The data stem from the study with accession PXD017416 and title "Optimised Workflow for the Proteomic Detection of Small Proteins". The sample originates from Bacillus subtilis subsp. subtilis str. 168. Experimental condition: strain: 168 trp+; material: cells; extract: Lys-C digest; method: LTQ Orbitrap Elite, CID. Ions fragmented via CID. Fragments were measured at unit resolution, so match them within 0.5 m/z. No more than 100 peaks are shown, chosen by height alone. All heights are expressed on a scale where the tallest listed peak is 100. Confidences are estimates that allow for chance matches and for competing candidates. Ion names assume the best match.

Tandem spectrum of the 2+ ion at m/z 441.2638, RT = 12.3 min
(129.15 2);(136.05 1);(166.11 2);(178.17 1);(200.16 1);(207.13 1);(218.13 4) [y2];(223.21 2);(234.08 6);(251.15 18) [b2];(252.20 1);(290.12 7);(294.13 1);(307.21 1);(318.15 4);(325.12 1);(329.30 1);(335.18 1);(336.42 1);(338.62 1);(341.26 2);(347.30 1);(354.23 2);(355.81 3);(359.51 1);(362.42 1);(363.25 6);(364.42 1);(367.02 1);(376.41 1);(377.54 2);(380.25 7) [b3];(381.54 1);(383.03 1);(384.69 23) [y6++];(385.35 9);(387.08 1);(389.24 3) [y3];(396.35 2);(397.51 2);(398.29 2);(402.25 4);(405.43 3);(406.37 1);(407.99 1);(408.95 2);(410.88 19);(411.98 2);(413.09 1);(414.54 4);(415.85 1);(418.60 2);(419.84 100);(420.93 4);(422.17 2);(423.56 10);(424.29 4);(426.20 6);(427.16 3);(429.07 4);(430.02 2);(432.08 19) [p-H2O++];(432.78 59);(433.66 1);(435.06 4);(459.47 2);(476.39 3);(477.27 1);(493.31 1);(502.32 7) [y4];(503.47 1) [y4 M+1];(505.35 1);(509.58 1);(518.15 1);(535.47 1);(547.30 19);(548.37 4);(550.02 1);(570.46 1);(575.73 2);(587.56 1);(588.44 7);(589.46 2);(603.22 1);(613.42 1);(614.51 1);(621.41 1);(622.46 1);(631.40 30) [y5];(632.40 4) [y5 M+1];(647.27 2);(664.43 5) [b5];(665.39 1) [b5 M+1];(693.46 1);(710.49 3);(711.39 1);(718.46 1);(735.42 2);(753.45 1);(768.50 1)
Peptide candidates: {"IHEIK(carb)AK": "90%"}
Formula: C39H68N12O11
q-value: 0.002
Protein: Trigger factor (tig, P80698)
Protein positions: 239-245
Neutral mass: 880.513 Da